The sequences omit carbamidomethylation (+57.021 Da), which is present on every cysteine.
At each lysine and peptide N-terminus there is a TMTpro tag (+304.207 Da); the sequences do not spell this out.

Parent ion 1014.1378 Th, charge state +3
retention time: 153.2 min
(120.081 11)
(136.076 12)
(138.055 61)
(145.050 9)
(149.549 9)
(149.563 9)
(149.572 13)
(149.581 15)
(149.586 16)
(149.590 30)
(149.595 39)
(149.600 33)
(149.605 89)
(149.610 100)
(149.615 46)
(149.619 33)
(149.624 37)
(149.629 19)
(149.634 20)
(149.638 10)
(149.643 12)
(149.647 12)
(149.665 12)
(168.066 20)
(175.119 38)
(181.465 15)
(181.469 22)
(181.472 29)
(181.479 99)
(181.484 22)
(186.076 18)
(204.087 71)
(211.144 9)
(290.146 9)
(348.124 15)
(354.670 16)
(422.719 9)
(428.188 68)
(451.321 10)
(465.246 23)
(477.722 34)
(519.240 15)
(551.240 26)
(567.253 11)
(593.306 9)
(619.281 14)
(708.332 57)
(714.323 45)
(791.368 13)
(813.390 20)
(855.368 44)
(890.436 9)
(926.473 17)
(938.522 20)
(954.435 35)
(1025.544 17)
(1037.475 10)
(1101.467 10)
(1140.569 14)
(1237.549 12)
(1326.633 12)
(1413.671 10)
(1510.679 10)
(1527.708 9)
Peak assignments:
  175.119 y1 +R
  290.146 y2 +D
  567.253 y4 +YN
  714.323 y5 +F
  813.390 y6 +V
  926.473 y7 +L
  1025.544 y8 +V
  1140.569 y9 +D
  1326.633 y11 +GE
  1413.671 y12 +S
  1527.708 y13 +N
  465.246 b1 +C
  593.306 b2 +Q
  708.332 b3 +D
  855.368 b4 +M(ox)
  954.435 b5 +V
  1101.467 b6 +M(ox)
  1510.679 y13-17
  791.368 b4-64
  890.436 b5-64
  1037.475 b6-64
  1237.549 b8-64
  348.124 internal M(ox)AE
  120.081 F immonium
  136.076 Y immonium
Leading candidate: CQDM(ox)VM(ox)AELVNSGEDVLVFYNDR (almost certain, 99%)
Elemental formula: C122[13C]7H203N31[15N]2O45S3 | Calculated monoisotopic mass: 3039.3948 Da | Mass error: -1.1 ppm | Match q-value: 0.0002

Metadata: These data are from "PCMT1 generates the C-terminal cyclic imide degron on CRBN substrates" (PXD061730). Species listed for the study: Homo sapiens and Mus musculus. Recorded for this sample: run type: fraction series; material: hippocampus; tmt channels: wild type and Crbn knockout mice (4 each); fraction: 4. Protease: trypsin. Tandem mass spectra were obtained on Orbitrap Eclipse by means of HCD fragmentation.